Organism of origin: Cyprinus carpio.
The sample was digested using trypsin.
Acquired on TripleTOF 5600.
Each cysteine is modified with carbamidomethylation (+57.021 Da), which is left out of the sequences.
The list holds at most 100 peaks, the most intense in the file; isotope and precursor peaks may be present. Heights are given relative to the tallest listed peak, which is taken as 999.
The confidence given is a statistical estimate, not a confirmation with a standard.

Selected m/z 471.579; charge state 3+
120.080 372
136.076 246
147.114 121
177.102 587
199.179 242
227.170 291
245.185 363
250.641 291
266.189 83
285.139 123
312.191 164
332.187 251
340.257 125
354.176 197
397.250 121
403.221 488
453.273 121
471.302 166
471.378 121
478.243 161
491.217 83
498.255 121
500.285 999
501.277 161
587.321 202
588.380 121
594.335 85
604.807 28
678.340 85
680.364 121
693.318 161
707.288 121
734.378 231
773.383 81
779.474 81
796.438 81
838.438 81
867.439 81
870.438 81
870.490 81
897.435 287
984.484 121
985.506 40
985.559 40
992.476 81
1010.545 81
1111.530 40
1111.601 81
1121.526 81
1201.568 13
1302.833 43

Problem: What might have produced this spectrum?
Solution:
  GFPTIYFSPAGQK (confidence 0.99)

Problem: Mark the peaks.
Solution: Imm-F 120.080; Imm-Y 136.076; y1 147.114; a2 177.102; y5++ 250.641; int PTI 312.191; y3 332.187; int PAGQ 354.176; y4 403.221; y5 500.285; y6 587.321; y11++ 604.807; y12++ 678.340; y7 734.378; y8 897.435; b9-H2O 992.476; y9 1010.545